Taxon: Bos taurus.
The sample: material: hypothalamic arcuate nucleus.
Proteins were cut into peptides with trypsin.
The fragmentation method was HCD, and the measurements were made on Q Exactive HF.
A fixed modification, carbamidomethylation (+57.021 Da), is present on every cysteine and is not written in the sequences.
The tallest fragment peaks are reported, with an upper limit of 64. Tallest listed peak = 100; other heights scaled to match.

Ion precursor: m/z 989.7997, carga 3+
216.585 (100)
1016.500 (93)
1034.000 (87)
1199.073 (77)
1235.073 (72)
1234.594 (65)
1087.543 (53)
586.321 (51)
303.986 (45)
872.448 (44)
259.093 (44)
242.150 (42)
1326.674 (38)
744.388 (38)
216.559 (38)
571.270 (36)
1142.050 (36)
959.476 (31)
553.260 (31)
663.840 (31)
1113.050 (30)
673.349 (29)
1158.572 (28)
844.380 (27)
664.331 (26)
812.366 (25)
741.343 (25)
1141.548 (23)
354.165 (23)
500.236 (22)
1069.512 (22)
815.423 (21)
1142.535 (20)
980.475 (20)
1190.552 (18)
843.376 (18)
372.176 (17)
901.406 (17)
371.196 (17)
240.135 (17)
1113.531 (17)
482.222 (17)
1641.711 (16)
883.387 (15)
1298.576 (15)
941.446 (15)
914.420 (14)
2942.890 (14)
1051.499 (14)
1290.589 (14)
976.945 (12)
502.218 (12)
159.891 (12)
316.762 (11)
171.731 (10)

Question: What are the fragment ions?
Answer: 586.32 = y6 | 673.35 = y7 +S | 744.39 = y8 +A | 815.42 = y9 +A | 872.45 = y10 +G | 959.48 = y11 +S | 1016.50 = y12 +G | 1087.54 = y13 +A | 1158.57 = y14 +A | 1326.67 = y16 +PA | 663.84 = y16++ | 1034.00 = y23++ | 1069.51 = y24++ +A | 1113.05 = y25++ +S | 1141.55 = y26++ +G | 1199.07 = y27++ +N[Deamidated] | 1234.59 = y28++ +A | 259.09 = b2 +EE | 372.18 = b3 +L | 500.24 = b4 +Q | 571.27 = b5 +A | 901.41 = b9 | 1641.71 = b16 | 941.45 = y21-NH3++ | 976.95 = y22-NH3++ | 1190.55 = y27-NH3++ | 354.17 = b3-H2O | 482.22 = b4-H2O | 553.26 = b5-H2O | 883.39 = b9-H2O | 812.37 = b16-H2O++ | 240.14 = APA internal | 242.15 = LQ internal | 1142.05 = y26++ isotope

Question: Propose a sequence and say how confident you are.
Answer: EELQAN[Deamidated]GSAPAADKEEPAAAGSGAASPAAAEK
Match confidence: 0.85

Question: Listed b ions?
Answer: b2, b3, b4, b5, b9 and b16.

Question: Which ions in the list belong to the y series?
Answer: y6, y7, y8, y9, y10, y11, y12, y13, y14, y16, y23, y24, y25, y26, y27 and y28.

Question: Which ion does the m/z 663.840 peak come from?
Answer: The signal at m/z 663.840 is annotated y16++: the last 16 residues (PAAAGSGAASPAAAEK), charge 2+.

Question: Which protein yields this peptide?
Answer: Myristoylated alanine-rich C-kinase substrate (MARCKS, P12624), residues 56 to 87.